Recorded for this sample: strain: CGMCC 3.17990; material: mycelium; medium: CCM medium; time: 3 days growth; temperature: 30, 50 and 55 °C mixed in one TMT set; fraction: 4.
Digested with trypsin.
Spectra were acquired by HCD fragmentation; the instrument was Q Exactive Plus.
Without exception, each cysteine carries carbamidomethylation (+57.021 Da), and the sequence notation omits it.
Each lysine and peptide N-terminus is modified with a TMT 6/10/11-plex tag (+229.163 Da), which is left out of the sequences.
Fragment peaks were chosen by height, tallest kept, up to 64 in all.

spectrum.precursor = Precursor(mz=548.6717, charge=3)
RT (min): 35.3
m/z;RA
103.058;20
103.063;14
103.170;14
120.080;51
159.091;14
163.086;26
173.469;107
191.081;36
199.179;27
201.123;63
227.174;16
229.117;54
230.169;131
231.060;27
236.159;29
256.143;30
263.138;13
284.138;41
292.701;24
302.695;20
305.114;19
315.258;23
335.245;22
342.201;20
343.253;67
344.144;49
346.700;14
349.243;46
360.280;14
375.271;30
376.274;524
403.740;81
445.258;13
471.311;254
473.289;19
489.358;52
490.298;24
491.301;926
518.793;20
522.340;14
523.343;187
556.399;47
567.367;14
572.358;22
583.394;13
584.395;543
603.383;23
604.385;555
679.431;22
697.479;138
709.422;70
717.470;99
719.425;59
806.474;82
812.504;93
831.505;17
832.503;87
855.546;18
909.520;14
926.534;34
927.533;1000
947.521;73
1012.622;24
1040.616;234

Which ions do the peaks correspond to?
- 376.274: y1
- 491.301: y2
- 604.385: y3
- 302.695: y3^2
- 717.470: y4
- 832.503: y5
- 947.521: y6
- 343.253: b1
- 471.311: b2
- 584.395: b3
- 697.479: b4
- 812.504: b5
- 927.533: b6
- 1040.616: b7
- 473.289: y2-H2O
- 567.367: b3-NH3
- 909.520: b6-H2O
- 315.258: a1
- 556.399: a3
- 1012.622: a7
- 199.179: internal LI-CO
- 201.123: internal ID-CO
- 227.174: internal LI
- 229.117: internal ID
- 231.060: internal DN[+0.9840]
- 342.201: internal LID
- 344.144: internal IDN[+0.9840]
- 230.169: tag ion

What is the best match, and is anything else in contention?
IQLIDN[+0.9840]LLDK, probability 0.99

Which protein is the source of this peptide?
Phosphoglycerate kinase (CTHT_0037370, G0S7X8, Chaetomium thermophilum), residues 221 to 230.

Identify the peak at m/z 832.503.
The ion observed at m/z 832.503 is y5. It represents the last 5 residues (NLLDK), charge 1+.

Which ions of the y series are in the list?
y1, y2, y3, y4, y5 and y6.